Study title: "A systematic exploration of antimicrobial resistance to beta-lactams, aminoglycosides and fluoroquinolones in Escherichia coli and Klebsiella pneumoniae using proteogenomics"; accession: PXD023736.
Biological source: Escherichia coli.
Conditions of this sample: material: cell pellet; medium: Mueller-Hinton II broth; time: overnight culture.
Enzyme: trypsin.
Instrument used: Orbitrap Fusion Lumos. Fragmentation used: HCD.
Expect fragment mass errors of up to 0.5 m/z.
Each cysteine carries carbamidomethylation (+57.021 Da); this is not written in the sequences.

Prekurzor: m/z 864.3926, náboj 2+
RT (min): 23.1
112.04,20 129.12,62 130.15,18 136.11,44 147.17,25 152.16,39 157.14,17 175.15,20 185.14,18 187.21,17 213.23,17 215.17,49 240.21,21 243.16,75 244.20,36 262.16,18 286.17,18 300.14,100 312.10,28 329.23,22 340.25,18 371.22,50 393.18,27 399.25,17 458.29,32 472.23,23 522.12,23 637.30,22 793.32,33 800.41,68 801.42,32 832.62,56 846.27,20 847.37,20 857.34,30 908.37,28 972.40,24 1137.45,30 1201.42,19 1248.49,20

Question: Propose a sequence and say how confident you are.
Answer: {"LEGVQTQDGYDEM(ox)VK": "99%"}

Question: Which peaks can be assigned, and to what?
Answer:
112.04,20 [unassigned] 129.12,62 [y(1)-H2O] 130.15,18 [unassigned] 136.11,44 [imm Y] 147.17,25 [y(1)] 152.16,39 [unassigned] 157.14,17 [unassigned] 175.15,20 [unassigned] 185.14,18 [unassigned] 187.21,17 [unassigned] 213.23,17 [unassigned] 215.17,49 [a(2)] 240.21,21 [unassigned] 243.16,75 [b(2)] 244.20,36 [unassigned] 262.16,18 [unassigned] 286.17,18 [unassigned] 300.14,100 [b(3)] 312.10,28 [unassigned] 329.23,22 [unassigned] 340.25,18 [unassigned] 371.22,50 [a(4)] 393.18,27 [y(3)] 399.25,17 [b(4)] 458.29,32 [unassigned] 472.23,23 [unassigned] 522.12,23 [y(4)] 637.30,22 [y(5)] 793.32,33 [unassigned] 800.41,68 [y(6)] 801.42,32 [y(6) iso1] 832.62,56 [unassigned] 846.27,20 [unassigned] 847.37,20 [unassigned] 857.34,30 [y(7)] 908.37,28 [unassigned] 972.40,24 [y(8)] 1137.45,30 [unassigned] 1201.42,19 [y(10)] 1248.49,20 [unassigned]

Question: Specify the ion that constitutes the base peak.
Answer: The ion b(3) gives the peak at m/z 300.14; it corresponds to the first 3 residues (LEG), charge 1+.